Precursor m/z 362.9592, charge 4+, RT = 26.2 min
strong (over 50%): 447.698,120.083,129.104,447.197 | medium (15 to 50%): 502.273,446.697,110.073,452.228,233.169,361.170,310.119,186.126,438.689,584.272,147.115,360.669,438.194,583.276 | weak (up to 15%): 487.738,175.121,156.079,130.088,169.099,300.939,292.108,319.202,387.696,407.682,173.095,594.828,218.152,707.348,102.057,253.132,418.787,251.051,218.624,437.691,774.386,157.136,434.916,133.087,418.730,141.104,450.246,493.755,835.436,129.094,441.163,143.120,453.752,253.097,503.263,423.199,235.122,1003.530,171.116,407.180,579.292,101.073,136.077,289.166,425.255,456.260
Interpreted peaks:
| m/z | ion |
|---|---|
| 101.073 | immonium Q |
| 102.057 | immonium E |
| 120.083 | immonium F |
| 129.104 | y1-H2O+ |
| 130.088 | y1-NH3+ |
| 147.115 | y1+ |
| 218.152 | y2+ |
| 233.169 | a2+ |
| 319.202 | y3+ |
| 425.255 | PAKQ internal |
| 450.246 | y4+ |
| 453.752 | y8++ |
| 493.755 | y9-NH3++ |
| 502.273 | y9++ |
| 579.292 | y5+ |
| 594.828 | y11++ |
| 707.348 | y6+ |
| 835.436 | y7+ |
| 1003.530 | y9+ |
Best match: FIGKPAKQEMTAK, 99%
Monoisotopic mass: 1447.7857 Da
Mass error: +15.1 ppm
Share of listed intensity explained: 37%
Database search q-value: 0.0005
Protein match: Potassium-transporting ATPase potassium-binding subunit (kdpA, A0A2X0S3T1)
Organism: Brochothrix thermosphacta
Stretches of unproven order: F1-I2, G3-K4

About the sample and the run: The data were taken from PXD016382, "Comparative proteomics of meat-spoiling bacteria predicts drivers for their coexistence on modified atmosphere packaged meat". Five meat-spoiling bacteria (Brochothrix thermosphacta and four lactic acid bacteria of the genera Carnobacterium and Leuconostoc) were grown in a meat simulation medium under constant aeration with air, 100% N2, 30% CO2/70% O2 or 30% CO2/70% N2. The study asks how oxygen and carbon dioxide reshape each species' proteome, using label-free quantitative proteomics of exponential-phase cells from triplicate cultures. Recorded for this sample: material: bacterial cells; medium: meat simulation medium; time: exponential growth phase. Peptides were generated by digestion with trypsin. Note that the data were acquired on Q Exactive HF-X with HCD fragmentation.